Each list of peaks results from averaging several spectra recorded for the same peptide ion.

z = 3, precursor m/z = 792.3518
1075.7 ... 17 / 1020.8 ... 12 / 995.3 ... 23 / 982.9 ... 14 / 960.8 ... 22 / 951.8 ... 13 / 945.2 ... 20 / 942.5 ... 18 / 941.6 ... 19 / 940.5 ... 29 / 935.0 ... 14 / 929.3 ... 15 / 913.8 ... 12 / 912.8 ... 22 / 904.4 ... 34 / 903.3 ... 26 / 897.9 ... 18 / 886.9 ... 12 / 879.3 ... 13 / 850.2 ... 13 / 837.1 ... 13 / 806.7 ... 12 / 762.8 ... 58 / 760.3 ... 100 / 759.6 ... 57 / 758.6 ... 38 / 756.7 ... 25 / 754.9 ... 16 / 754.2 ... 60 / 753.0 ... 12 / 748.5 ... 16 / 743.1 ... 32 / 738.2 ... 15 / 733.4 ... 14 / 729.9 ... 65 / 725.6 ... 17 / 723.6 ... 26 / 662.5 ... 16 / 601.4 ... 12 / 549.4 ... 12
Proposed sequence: KC(cam)S(ph)DMLDEDTTSHLLLFNR (confidence 65%); or KC(cam)SDMLDEDTTS(ph)HLLLFNR (confidence 20%); or KC(cam)SDMLDEDTT(ph)SHLLLFNR (confidence 5%); or KC(cam)SDMLDEDT(ph)TSHLLLFNR (confidence 5%)
The fragments leave the site open.
What each peak is (best match):
1075.7 ... 17 "unassigned" / 1020.8 ... 12 "unassigned" / 995.3 ... 23 "b17-H3PO4^2 or y17-H3PO4^2" / 982.9 ... 14 "unassigned" / 960.8 ... 22 "y16^2" / 951.8 ... 13 "unassigned" / 945.2 ... 20 "unassigned" / 942.5 ... 18 "unassigned" / 941.6 ... 19 "unassigned" / 940.5 ... 29 "unassigned" / 935.0 ... 14 "unassigned" / 929.3 ... 15 "unassigned" / 913.8 ... 12 "unassigned" / 912.8 ... 22 "unassigned" / 904.4 ... 34 "unassigned" / 903.3 ... 26 "y15^2" / 897.9 ... 18 "unassigned" / 886.9 ... 12 "unassigned" / 879.3 ... 13 "unassigned" / 850.2 ... 13 "unassigned" / 837.1 ... 13 "unassigned" / 806.7 ... 12 "unassigned" / 762.8 ... 58 "unassigned" / 760.3 ... 100 "unassigned" / 759.6 ... 57 "precursor-H3PO4^3" / 758.6 ... 38 "unassigned" / 756.7 ... 25 "unassigned" / 754.9 ... 16 "unassigned" / 754.2 ... 60 "unassigned" / 753.0 ... 12 "unassigned" / 748.5 ... 16 "unassigned" / 743.1 ... 32 "unassigned" / 738.2 ... 15 "unassigned" / 733.4 ... 14 "unassigned" / 729.9 ... 65 "unassigned" / 725.6 ... 17 "unassigned" / 723.6 ... 26 "unassigned" / 662.5 ... 16 "y5" / 601.4 ... 12 "y10^2" / 549.4 ... 12 "y4"

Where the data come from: Organism of origin: Plasmodium falciparum. Fragmentation: CID. Fragment m/z values are accurate only to about 0.5.